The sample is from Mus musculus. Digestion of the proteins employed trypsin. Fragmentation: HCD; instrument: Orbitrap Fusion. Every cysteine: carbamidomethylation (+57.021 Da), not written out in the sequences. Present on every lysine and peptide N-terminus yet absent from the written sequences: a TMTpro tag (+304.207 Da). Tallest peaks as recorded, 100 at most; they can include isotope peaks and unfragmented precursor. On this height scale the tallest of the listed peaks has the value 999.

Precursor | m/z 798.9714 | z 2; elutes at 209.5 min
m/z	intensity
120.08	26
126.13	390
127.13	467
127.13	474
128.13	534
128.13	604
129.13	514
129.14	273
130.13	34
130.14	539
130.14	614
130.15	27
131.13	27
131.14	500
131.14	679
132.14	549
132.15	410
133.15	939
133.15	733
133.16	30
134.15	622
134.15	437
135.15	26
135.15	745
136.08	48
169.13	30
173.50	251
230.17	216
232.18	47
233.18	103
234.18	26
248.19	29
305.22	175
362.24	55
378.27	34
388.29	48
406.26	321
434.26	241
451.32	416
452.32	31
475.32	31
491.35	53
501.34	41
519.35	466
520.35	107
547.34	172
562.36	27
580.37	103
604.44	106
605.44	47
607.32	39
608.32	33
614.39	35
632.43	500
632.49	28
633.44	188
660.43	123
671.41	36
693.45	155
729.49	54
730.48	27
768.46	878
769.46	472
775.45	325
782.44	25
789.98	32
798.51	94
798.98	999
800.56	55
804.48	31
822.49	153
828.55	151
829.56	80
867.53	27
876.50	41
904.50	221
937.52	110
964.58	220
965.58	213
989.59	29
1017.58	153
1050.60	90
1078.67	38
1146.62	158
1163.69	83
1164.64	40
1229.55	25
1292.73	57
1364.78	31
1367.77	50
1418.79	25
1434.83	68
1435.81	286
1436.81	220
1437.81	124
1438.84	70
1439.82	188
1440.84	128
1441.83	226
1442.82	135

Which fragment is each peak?
451.32 [y1 +K], 822.49 [y4 +HFS], 937.52 [y5 +D], 1050.60 [y6 +L], 1163.69 [y7 +I], 434.26 [b1 +E], 547.34 [b2 +I], 660.43 [b3 +L], 775.45 [b4 +D], 1146.62 [b7 +HFS], 804.48 [y4-H2O], 406.26 [a1], 519.35 [a2], 632.43 [a3], 789.98 [precursor-H2O++], 798.98 [precursor++], 120.08 [imm. F], 305.22 [tag ion], 126.13 [reporter], 127.13 [reporter], 127.13 [reporter], 128.13 [reporter], 128.13 [reporter], 129.13 [reporter], 129.14 [reporter], 130.13 [reporter], 130.14 [reporter], 130.14 [reporter], 130.15 [reporter], 131.13 [reporter], 131.14 [reporter], 131.14 [reporter], 132.14 [reporter], 132.15 [reporter], 133.15 [reporter], 133.15 [reporter], 133.16 [reporter], 134.15 [reporter], 134.15 [reporter], 135.15 [reporter], 135.15 [reporter], 452.32 [y1 isotope], 520.35 [a2 isotope], 633.44 [a3 isotope]

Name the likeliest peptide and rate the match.
EILDHFSK
Confidence in the match: strong, 90%
Likely interfering peptide: TLLPVPGYK, 2+, precursor 798.50. Ions: 614.39 [y2], 671.41 [y3], 729.49 [b4], 768.46 [y4], 828.55 [b5], 867.53 [y5], 964.58 [y6]